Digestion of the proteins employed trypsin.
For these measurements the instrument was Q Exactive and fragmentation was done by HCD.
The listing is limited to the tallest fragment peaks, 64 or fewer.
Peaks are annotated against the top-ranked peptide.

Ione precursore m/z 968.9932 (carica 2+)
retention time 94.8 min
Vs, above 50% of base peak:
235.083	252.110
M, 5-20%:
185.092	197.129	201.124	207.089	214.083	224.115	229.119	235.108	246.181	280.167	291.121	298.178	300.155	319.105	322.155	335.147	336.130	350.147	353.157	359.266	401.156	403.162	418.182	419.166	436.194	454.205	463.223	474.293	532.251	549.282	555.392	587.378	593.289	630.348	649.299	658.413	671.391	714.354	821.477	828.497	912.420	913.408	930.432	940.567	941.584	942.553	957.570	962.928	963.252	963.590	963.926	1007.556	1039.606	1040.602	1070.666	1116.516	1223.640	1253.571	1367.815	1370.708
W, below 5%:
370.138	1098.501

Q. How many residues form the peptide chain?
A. It contains 16 residues.

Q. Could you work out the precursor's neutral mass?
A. That works out to 1935.972 Da: (m/z − 1.00728) × 2.

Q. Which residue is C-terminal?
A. K, that is, lysine.

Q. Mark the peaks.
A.
  246.181 y2
  359.266 y3
  474.293 y4
  587.378 y5
  658.413 y6
  821.477 y7
  1007.556 y8
  1223.640 y10
  1370.708 y11
  252.110 b2
  353.157 b3
  454.205 b4
  714.354 b6
  930.432 b8
  1116.516 b9
  235.083 b2-NH3
  335.147 b3-H2O
  336.130 b3-NH3
  436.194 b4-H2O
  549.282 b5-H2O
  912.420 b8-H2O
  913.408 b8-NH3
  1098.501 b9-H2O
  224.115 a2
  201.124 int. LD-CO
  229.119 int. LD
  235.108 int. FS
  300.155 int. ALD
  322.155 int. WY-CO
  350.147 int. WY
  403.162 int. SEW
  463.223 int. YALD

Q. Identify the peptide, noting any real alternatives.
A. NHTTIFSEWYALDLVK - high, 99%